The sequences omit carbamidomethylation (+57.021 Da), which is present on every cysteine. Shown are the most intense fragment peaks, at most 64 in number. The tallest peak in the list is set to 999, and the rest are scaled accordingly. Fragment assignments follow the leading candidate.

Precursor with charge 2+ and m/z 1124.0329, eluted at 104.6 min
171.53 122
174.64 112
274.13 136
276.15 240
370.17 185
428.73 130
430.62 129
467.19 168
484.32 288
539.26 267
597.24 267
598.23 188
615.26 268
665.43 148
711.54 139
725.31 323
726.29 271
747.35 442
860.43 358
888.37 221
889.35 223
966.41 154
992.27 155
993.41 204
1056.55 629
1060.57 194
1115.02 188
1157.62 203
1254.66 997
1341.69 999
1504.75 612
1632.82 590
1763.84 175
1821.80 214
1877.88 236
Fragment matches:
y2+ 276.15
b4+ 370.17
b6-NH3+ 467.19
b7-H2O+ 597.24
b7-NH3+ 598.23
b7+ 615.26
b9-H2O+ 725.31
b9-NH3+ 726.29
y6+ 747.35
y7+ 860.43
b10-H2O+ 888.37
b10-NH3+ 889.35
b11+ 993.41
y9+ 1056.55
precursor-H2O++ 1115.02
y10+ 1157.62
y11+ 1254.66
y12+ 1341.69
y13+ 1504.75
y15+ 1632.82
y16+ 1763.84
y18+ 1877.88
Call: GPNTGGMGAYSPTPVINEEVEK - 99%
Chemical formula: C96H151N25O35S
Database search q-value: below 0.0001
From protein: Phosphoribosylamine--glycine ligase (purD, O66949)
Location: 222-243
Taxon: Aquifex aeolicus

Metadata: Taxon: Aquifex aeolicus. Sample conditions: strain: VF5; material: cells; medium: SME mineral medium with thiosulfate under H2/CO2; time: late exponential phase; extract: total protein extract (5% SDS), S-Trap digestion. Protease used: trypsin. Precursors were fragmented using HCD; instrument: Q Exactive.